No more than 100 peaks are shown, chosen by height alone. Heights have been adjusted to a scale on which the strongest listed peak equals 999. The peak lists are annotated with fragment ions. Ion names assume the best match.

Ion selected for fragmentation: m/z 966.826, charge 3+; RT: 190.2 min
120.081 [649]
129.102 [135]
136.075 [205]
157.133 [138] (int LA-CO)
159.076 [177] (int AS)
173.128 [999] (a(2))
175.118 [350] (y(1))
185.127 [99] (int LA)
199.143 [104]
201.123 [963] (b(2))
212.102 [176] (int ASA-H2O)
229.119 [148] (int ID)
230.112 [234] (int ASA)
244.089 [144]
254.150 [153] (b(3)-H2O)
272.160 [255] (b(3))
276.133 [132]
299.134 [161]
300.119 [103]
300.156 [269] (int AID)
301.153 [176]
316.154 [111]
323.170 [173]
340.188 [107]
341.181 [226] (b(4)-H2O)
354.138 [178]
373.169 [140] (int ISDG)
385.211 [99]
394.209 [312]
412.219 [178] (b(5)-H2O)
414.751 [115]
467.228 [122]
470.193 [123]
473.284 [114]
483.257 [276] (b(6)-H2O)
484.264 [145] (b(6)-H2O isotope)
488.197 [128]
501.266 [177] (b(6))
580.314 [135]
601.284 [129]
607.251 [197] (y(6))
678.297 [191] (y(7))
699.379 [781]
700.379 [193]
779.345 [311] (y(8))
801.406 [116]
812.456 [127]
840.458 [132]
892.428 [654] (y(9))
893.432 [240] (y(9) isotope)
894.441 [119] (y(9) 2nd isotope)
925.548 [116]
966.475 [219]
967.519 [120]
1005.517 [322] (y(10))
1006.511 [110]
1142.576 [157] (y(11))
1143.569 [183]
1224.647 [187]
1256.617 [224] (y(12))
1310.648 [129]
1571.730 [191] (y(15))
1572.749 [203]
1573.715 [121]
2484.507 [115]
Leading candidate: SLASAAIDISDGLISDLNHILTASGC(+57.02)GAR (90%)
Intensity explained: 54%
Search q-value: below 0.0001
Protein: Thiamine-monophosphate kinase (thiL, B4EU21)
Location: 205-233
Protein's organism: Proteus mirabilis
Likely also present: TDHILFIASGAFQVSSPSDLIPELQGR (3+), giving b(3) 354.138, y(4) 473.284, y(6) 699.379, y(7) 812.456, b(7) 840.458, y(8) 925.548

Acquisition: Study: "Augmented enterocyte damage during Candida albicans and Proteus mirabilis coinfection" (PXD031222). Species listed for the study: Candida albicans and Proteus mirabilis HI4320. Sample conditions: strain: HI4320; medium: KBM cell culture medium; treatment: none (unconditioned medium); time: 5 h. Peptides were generated by digestion with trypsin. Spectra from Q Exactive HF.